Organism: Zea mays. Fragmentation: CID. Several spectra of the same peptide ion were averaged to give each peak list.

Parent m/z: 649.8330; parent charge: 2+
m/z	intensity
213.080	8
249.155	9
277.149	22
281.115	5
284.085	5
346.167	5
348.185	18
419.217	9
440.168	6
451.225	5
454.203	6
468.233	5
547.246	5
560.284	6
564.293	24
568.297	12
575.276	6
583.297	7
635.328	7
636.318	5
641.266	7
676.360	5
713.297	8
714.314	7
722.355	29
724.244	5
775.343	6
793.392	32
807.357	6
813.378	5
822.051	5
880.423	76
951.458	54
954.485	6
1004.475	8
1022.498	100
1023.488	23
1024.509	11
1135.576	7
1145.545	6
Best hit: YLAASASASASATK
Posterior probability: 99%
Mods: none
Molecular formula: C55H91N15O21
Calculated mass: 1297.6514 Da
Explained intensity: 74%
Cleavages seen: 8 of 13
Residues the ladder does not order: S9-K14
Fragment annotation: 249.16 is a2, 277.15 is b2, 348.19 is b3, 419.22 is b4, 564.29 is y6, 568.30 is y13²⁺, 635.33 is y7, 722.36 is y8, 793.39 is y9, 880.42 is y10, 951.46 is y11, 1004.48 is y12-H2O, 1022.50 is y12, 1023.49 is y12 13C, 1135.58 is y13